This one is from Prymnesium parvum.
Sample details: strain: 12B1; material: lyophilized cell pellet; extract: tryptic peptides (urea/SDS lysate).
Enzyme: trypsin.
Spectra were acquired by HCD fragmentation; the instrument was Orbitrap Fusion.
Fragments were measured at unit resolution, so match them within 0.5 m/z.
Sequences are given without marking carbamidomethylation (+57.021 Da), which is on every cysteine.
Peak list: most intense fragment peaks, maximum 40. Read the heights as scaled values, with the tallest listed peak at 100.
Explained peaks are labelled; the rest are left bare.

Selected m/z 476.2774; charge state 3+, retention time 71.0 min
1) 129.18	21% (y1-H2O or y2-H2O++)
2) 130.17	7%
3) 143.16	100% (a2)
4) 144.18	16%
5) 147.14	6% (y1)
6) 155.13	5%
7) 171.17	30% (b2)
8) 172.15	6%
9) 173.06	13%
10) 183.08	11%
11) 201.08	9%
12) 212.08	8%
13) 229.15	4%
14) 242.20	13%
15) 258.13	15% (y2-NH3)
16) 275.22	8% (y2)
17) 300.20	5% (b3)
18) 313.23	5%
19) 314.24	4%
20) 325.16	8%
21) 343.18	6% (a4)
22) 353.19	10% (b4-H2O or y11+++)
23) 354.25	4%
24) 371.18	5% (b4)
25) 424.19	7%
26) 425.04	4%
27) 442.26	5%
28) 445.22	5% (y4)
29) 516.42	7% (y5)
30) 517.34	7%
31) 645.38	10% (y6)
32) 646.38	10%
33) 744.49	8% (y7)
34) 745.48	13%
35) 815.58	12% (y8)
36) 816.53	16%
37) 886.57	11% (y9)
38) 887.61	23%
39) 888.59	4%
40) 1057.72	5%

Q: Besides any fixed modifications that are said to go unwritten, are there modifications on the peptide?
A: No, none to report.

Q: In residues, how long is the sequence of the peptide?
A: Residues: 15.

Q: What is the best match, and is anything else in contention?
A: AVEAGLAAVEAGIKK (confident)

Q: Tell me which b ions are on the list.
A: b2, b3 and b4.

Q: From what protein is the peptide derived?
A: GS catalytic domain-containing protein (AB1Y20_014018, A0AB34II45), residues 630 to 644.

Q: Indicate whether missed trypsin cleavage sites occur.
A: 1, C-terminal to K14.